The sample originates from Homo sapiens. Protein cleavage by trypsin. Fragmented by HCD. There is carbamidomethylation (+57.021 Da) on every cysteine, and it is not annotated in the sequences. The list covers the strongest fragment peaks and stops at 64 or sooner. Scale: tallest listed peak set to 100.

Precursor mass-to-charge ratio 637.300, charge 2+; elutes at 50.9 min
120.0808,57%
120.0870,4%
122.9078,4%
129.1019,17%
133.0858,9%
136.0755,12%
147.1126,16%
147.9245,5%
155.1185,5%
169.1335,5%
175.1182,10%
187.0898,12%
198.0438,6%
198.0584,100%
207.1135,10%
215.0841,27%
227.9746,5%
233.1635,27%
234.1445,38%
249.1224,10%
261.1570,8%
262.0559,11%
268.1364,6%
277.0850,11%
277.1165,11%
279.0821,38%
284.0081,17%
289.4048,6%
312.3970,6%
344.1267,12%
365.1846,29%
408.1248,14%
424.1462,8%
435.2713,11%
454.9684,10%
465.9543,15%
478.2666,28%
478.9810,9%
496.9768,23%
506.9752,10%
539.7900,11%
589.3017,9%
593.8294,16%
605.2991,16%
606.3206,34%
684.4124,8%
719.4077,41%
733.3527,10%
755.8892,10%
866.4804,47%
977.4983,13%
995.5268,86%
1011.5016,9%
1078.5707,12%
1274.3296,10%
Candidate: MM[+15.9949]EFLQLMSK (favoured, 70%); else M[+15.9949]MEFLQLMSK (outside chance, 20%)
From protein: Ubiquitin-associated protein 1 (UBAP1, Q9NZ09)
Protein positions: 457-466
Fragment ions (first sequence): 120.0808 is F immonium, 129.1019 is y1-H2O, 147.1126 is y1, 215.0841 is b2-CH4SO, 233.1635 is internal-FL-CO, 234.1445 is y2, 249.1224 is internal-EF-CO, 261.1570 is internal-FL, 277.0850 is internal-M[+15.9949]E, 277.1165 is internal-EF, 279.0821 is b2, 344.1267 is b3-CH4SO, 365.1846 is y3, 408.1248 is b3, 478.2666 is y4, 589.3017 is y5-NH3, 605.2991 is p-CH4SO²⁺, 606.3206 is y5, 719.4077 is y6, 866.4804 is y7, 977.4983 is y8-H2O, 995.5268 is y8